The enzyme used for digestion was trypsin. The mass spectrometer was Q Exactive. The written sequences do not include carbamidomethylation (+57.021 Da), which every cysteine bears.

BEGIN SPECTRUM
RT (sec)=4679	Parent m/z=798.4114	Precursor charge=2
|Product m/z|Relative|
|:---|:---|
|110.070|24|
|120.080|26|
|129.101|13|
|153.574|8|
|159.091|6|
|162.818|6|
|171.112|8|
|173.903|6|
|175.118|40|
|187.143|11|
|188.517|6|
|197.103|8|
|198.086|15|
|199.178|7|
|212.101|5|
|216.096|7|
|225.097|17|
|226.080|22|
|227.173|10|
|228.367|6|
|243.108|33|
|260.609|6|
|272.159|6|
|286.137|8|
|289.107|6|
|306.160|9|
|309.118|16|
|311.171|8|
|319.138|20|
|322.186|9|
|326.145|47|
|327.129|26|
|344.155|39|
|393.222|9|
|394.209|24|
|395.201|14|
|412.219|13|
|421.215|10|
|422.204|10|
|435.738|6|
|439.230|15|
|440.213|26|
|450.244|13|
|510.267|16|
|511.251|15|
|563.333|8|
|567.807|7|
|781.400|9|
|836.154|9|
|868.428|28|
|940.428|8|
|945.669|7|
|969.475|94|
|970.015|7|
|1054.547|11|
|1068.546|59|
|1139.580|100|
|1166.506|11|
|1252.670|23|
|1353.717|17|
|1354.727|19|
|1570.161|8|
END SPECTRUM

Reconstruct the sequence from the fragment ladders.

Precursor at m/z 798.4114 and 2+, hence neutral mass 1594.808 Da.

With water plus a proton (19.018) as the starting point, the y ladder from the C-terminus reads:
y1 175.118: +156.100 = R
y2 322.186: +147.068 = F
y3 393.222: +71.036 = A
y4 450.244: +57.022 = G
y5 563.333: +113.089 = L/I
y7 781.400: +218.067 = maybe A + M(+15.99), or M + S; order not shown
y8 868.428: +87.028 = S
y9 969.475: +101.047 = T
y10 1068.546: +99.071 = V
y11 1139.580: +71.034 = A
y12 1252.670: +113.090 = L/I
y13 1353.717: +101.047 = T
What is left from the last y ion to MH+: 242.10 = maybe N + Q; order not shown

b series, reading in from the N-terminus, initial value a proton (1.007):
b2 243.108: +242.101 = maybe N + Q; order not shown
b3 344.155: +101.047 = T

Result: [gap 242.101]TLAVTS[gap 218.067]LGAFR, incomplete where a mass is shown. Each L may be isoleucine.

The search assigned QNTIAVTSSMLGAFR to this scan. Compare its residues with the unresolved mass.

The gap of 242.101 is QN, calculated 242.102.
The gap of 218.067 is SM, calculated 218.073.
Whole peptide: calculated 1594.814 Da, measured 1594.808.

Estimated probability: 0.99
Annotated peaks: y1+ (175.118), y2+ (322.186), y3+ (393.222), y4+ (450.244), y5+ (563.333), y7+ (781.400), y8+ (868.428), y9+ (969.475), y10+ (1068.546), y11+ (1139.580), y12+ (1252.670), y13+ (1353.717), b2+ (243.108), b3+ (344.155), b2-H2O+ (225.097), b2-NH3+ (226.080), b3-H2O+ (326.145), b3-NH3+ (327.129), b4-H2O+ (439.230), b4-NH3+ (440.213), b5-H2O+ (510.267), b5-NH3+ (511.251), int(AV) (171.112), int(NT-H2O) (198.086), int(NT) (216.096), int(AVT) (272.159), Imm-F (120.080), y13+ 13C (1354.727)